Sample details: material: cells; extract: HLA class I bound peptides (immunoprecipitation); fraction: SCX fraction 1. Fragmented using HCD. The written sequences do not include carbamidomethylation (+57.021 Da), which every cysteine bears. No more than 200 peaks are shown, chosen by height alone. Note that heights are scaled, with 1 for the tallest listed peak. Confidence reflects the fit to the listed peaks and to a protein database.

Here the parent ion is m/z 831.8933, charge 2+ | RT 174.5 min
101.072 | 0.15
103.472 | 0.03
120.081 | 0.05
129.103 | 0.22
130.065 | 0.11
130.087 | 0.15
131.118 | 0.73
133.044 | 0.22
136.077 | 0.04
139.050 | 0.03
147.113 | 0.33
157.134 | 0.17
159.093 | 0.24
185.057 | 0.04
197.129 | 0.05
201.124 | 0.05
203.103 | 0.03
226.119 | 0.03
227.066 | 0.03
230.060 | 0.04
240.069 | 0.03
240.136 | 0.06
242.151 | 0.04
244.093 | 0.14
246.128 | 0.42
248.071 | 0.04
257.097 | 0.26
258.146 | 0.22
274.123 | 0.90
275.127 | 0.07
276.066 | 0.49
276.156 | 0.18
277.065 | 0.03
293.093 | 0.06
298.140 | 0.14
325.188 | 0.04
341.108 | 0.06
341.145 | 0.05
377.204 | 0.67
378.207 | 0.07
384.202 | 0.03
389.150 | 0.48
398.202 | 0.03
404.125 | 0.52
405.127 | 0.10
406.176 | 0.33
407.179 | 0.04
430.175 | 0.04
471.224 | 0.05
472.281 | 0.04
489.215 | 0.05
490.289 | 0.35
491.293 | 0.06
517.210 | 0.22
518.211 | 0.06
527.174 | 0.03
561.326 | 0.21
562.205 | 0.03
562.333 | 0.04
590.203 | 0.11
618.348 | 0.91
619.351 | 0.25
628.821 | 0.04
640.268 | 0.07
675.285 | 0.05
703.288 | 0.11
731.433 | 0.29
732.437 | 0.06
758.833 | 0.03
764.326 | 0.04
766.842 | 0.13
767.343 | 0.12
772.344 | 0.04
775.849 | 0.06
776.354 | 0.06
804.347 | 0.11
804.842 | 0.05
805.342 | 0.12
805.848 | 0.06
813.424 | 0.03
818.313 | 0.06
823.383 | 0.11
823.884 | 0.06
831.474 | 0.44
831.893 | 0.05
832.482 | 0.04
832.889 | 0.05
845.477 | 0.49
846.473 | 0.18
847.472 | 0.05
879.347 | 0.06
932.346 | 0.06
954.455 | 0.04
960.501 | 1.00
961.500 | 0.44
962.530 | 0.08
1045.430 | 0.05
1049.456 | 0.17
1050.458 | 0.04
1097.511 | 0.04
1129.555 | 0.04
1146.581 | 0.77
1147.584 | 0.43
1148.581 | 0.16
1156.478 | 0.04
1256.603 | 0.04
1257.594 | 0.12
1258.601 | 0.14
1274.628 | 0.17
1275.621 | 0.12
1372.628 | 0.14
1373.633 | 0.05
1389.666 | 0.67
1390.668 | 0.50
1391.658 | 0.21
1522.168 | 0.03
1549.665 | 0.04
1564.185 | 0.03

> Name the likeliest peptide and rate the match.
ICDQWDNLGALTQ[Deamidated]K (confidence 0.99)

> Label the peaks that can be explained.
101.072 → immonium Q
129.103 → y1-H2O
130.087 → y1-NH3
133.044 → immonium C(cam)
147.113 → y1
159.093 → immonium W
242.151 → internal LGA
244.093 → internal DQ
246.128 → a2
248.071 → internal CD-CO
258.146 → y2-H2O
274.123 → b2
275.127 → b2 isotope
276.066 → internal CD
276.156 → y2
377.204 → y3
378.207 → y3 isotope
389.150 → b3
404.125 → internal CDQ
405.127 → internal CDQ isotope
430.175 → internal DQW
472.281 → y4-H2O
489.215 → a4
490.289 → y4
491.293 → y4 isotope
517.210 → b4
518.211 → b4 isotope
561.326 → y5
562.333 → y5 isotope
590.203 → internal CDQW
618.348 → y6
619.351 → y6 isotope
628.821 → y11-H2O++
703.288 → b5
731.433 → y7
732.437 → y7 isotope
766.842 → y13-NH3++
767.343 → y13-NH3++ isotope
818.313 → b6
823.383 → precursor-NH3++
823.884 → precursor-NH3++ isotope
831.893 → precursor++
845.477 → y8
846.473 → y8 isotope
847.472 → y8 2nd isotope
960.501 → y9
961.500 → y9 isotope
1129.555 → y10-NH3
1146.581 → y10
1147.584 → y10 isotope
1148.581 → y10 2nd isotope
1156.478 → b10-NH3
1274.628 → y11
1275.621 → y11 isotope
1372.628 → y12-NH3
1373.633 → y12-NH3 isotope
1389.666 → y12
1390.668 → y12 isotope

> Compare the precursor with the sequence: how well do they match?
Taking 831.8932 as the calculated m/z, the error equals +0.1 ppm.